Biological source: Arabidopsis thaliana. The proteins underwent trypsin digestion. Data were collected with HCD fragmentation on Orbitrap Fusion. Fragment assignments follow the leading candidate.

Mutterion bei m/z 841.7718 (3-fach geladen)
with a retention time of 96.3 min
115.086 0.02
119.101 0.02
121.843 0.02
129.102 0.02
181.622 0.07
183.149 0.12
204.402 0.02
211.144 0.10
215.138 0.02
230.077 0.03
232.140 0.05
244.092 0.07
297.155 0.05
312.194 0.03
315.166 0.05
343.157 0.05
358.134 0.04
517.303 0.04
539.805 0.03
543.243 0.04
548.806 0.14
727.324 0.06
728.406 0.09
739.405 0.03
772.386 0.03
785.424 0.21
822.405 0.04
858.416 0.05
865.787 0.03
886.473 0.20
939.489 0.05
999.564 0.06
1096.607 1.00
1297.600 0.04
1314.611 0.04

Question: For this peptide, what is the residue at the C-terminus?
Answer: Arginine [R].

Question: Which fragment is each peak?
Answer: y2 +GR at 232.14; y5 +SVV at 517.30; y7 +PN at 728.41; y8 +G at 785.42; y9 +T at 886.47; y10 +L at 999.56; y11 +P at 1096.61; y11^2 at 548.81; b3 +ADG at 244.09; b4 +V at 343.16; b6 +AE at 543.24; b9 +TTI at 858.42; b13 at 1314.61; y11-H2O^2 at 539.81; b8-H2O at 727.32; b13-NH3 at 1297.60; a4 at 315.17; int. IP-CO at 183.15; int. IP at 211.14; int. TI at 215.14; int. DN at 230.08; int. DNQ at 358.13

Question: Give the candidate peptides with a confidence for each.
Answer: ADGVAETTIVDNQIPLTGPNSVVGR
P(correct): 99%